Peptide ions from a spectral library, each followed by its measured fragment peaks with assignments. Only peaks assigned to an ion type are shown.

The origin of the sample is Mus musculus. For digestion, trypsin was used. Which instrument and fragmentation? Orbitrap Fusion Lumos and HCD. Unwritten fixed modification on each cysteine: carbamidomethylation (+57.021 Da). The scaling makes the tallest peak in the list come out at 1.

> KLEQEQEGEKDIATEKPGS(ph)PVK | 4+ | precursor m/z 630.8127
Mz 240.099, RelativeIntensity 0.09, label EQ-18 internal
Mz 242.187, RelativeIntensity 0.09, label b2
Mz 258.109, RelativeIntensity 0.11, label EQ internal
Mz 283.669, RelativeIntensity 0.09, label y6-98^2
Mz 332.658, RelativeIntensity 0.31, label y6^2
Mz 343.236, RelativeIntensity 0.37, label y3
Mz 353.219, RelativeIntensity 0.05, label b3-18
Mz 371.231, RelativeIntensity 0.09, label b3
Mz 396.706, RelativeIntensity 0.07, label y7^2
Mz 412.257, RelativeIntensity 0.24, label y4-98
Mz 469.279, RelativeIntensity 0.10, label y5-98
Mz 482.261, RelativeIntensity 0.07, label b4-17
Mz 499.289, RelativeIntensity 0.06, label b4
Mz 518.203, RelativeIntensity 0.06, label PGS(ph)PV internal
Mz 545.940, RelativeIntensity 0.06, label y15^3
Mz 566.332, RelativeIntensity 0.95, label y6-98
Mz 606.320, RelativeIntensity 0.57, label precursor-98^4
Mz 606.570, RelativeIntensity 0.74, label precursor-98^4 M+1
Mz 611.312, RelativeIntensity 0.11, label b5-17
Mz 612.331, RelativeIntensity 0.07, label y12-98^2
Mz 626.310, RelativeIntensity 0.10, label precursor-18^4
Mz 626.559, RelativeIntensity 0.25, label precursor-17^4
Mz 626.809, RelativeIntensity 0.26, label precursor-17^4 M+1
Mz 628.330, RelativeIntensity 0.17, label b5
Mz 646.304, RelativeIntensity 0.06, label y6-18
Mz 648.811, RelativeIntensity 0.06, label b11-18^2
Mz 649.304, RelativeIntensity 0.15, label b11-17^2
Mz 657.815, RelativeIntensity 0.47, label b11^2
Mz 664.310, RelativeIntensity 1.00, label y6
Mz 676.388, RelativeIntensity 0.08, label y13-98^2
Mz 714.357, RelativeIntensity 0.19, label b12^2
Mz 725.369, RelativeIntensity 0.06, label y13^2
Mz 739.365, RelativeIntensity 0.09, label b6-17
Mz 741.369, RelativeIntensity 0.05, label b13-17^2
Mz 749.877, RelativeIntensity 0.13, label b13^2
Mz 756.388, RelativeIntensity 0.18, label b6
Mz 769.412, RelativeIntensity 0.13, label y15-98^2
Mz 791.393, RelativeIntensity 0.12, label b14-18^2
Mz 791.892, RelativeIntensity 0.13, label b14-17^2
Mz 792.396, RelativeIntensity 0.19, label y7
Mz 798.051, RelativeIntensity 0.10, label y21^3
Mz 800.395, RelativeIntensity 0.11, label b14^2
Mz 818.404, RelativeIntensity 0.07, label y15^2
Mz 823.468, RelativeIntensity 0.07, label y8-98
Mz 833.933, RelativeIntensity 0.11, label y16-98^2
Mz 855.915, RelativeIntensity 0.14, label b15-18^2
Mz 864.922, RelativeIntensity 0.21, label b15^2
Mz 868.413, RelativeIntensity 0.06, label b7-17
Mz 885.434, RelativeIntensity 0.20, label b7
Mz 924.514, RelativeIntensity 0.10, label y9-98
Mz 928.967, RelativeIntensity 0.08, label b16^2
Mz 929.462, RelativeIntensity 0.10, label b16^2 M+1
Mz 942.459, RelativeIntensity 0.08, label b8
Mz 962.492, RelativeIntensity 0.08, label y18-98^2
Mz 995.550, RelativeIntensity 0.09, label y10-98
Mz 1022.493, RelativeIntensity 0.09, label y9
Mz 1054.475, RelativeIntensity 0.07, label b9-17
Mz 1071.497, RelativeIntensity 0.30, label b9
Mz 1093.530, RelativeIntensity 0.06, label y10
Mz 1314.619, RelativeIntensity 0.06, label b11
Match probability: 99%